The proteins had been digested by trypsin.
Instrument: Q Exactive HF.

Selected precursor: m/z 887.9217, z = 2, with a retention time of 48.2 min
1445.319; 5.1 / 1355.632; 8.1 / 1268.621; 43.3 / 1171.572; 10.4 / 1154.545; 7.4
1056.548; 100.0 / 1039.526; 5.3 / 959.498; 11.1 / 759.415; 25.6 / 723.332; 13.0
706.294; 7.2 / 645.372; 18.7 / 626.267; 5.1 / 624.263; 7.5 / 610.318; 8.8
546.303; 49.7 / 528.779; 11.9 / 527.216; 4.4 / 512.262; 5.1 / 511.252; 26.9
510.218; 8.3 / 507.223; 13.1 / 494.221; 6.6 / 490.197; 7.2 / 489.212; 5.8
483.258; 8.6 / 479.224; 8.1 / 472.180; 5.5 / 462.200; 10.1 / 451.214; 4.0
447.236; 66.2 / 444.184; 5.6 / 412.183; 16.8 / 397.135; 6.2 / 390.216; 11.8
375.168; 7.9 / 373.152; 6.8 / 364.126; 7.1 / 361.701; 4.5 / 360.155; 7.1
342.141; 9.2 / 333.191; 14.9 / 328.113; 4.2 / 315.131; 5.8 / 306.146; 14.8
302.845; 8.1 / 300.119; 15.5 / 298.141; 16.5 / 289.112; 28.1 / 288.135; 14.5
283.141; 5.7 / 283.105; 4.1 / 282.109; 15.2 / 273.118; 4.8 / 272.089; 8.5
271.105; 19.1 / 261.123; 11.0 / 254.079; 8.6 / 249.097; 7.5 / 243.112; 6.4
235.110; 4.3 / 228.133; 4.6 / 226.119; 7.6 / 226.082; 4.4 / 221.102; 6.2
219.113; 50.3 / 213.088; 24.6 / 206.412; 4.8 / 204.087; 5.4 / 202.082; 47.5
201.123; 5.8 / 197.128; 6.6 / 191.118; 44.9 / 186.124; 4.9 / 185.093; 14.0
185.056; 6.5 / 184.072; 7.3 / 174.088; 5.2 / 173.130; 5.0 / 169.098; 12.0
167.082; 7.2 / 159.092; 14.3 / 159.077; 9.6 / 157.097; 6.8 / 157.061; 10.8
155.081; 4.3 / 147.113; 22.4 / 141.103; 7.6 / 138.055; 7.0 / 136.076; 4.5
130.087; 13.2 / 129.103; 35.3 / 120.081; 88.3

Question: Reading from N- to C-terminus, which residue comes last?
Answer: K, lysine.

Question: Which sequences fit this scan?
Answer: FASNSPDPAENVVGGWK
Assignment confidence: 99%

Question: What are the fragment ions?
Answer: 120.081: immonium F; 129.103: y(1)-H2O+; 130.087: y(1)-NH3+; 141.103: int PA-CO; 147.113: y(1)+; 157.097: int VG; 159.077: int AS; 159.092: immonium W; 167.082: int SP-H2O; 169.098: int PA; 174.088: int SN-CO; 184.072: int SN-H2O; 185.093: int SP; 191.118: a(2)+; 202.082: int SN; 213.088: int PD; 219.113: b(2)+; 271.105: int SNS-H2O; 273.118: int ASN; 282.109: int SPD-H2O; 288.135: b(3)-H2O+; 289.112: int SNS; 298.141: int PAE; 300.119: int SPD; 306.146: b(3)+; 315.131: int AEN; 333.191: y(2)+; 360.155: int ASNS; 390.216: y(3)+; 412.183: int PAEN; 447.236: y(4)+; 479.224: a(5)+; 489.212: b(5)-H2O+; 490.197: b(5)-NH3+; 507.223: b(5)+; 510.218: int PDPAE; 511.252: int PAENV; 528.779: y(10)++; 546.303: y(5)+; 610.318: int PAENVV; 624.263: int PDPAEN; 645.372: y(6)+; 759.415: y(7)+; 959.498: y(9)+; 1039.526: y(10)-NH3+; 1056.548: y(10)+; 1154.545: y(11)-NH3+; 1171.572: y(11)+; 1268.621: y(12)+